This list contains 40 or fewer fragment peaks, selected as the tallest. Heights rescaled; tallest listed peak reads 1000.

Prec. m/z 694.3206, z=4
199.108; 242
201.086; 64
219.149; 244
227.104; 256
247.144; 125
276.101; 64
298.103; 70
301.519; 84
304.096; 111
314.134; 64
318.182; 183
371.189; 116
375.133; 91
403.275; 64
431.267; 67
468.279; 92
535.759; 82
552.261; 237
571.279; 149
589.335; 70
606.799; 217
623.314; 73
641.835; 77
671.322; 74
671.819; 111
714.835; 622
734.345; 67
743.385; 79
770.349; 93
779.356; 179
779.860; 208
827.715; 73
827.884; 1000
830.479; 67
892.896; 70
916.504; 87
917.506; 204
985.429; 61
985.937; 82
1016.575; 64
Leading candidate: unidentified
Precursor neutral mass: 2773.253 Da

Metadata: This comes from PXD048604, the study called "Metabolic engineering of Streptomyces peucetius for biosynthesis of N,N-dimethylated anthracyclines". The sample derives from Streptomyces peucetius subsp. caesius. The peptides result from digestion with trypsin. Acquisition details: instrument Q Exactive HF, fragmentation HCD.